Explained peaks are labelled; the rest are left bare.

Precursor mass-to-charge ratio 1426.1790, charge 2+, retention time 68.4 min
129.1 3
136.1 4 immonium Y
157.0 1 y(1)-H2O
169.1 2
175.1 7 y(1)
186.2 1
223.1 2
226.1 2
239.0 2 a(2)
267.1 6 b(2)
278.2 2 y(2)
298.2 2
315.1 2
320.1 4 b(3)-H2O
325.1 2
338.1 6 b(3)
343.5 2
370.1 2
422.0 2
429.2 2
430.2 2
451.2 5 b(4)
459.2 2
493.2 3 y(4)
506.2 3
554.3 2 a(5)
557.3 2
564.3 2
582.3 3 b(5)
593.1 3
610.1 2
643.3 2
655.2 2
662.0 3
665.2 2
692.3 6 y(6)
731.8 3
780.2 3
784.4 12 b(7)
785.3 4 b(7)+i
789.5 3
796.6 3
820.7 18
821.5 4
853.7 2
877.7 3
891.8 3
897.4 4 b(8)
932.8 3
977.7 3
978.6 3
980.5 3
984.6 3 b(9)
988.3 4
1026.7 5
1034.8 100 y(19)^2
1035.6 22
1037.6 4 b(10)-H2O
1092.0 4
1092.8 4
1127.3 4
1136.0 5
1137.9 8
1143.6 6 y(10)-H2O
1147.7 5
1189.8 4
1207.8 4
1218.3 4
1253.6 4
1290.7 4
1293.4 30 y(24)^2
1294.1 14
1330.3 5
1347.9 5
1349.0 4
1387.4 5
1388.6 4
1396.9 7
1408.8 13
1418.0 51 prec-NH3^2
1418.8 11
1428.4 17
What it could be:
1. HEALMSDLSAYGSSIQALREQAQSCR - 99%
Modified residues: none
Monoisotopic mass: 2850.3389 Da
Error: +1.6 ppm
Matched intensity: 50%
Bonds covered: 11 of 25
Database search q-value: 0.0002
Protein: Spectrin alpha chain, non-erythrocytic 1 (Sptan1, P16546)
Residues: 932-957
Protein's organism: Mus musculus

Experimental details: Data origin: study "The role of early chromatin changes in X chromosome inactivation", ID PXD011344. Organism(s): Mus musculus. The proteins underwent trypsin digestion. Measured on Orbitrap Fusion (HCD). Expect fragment mass errors of up to 0.5 m/z.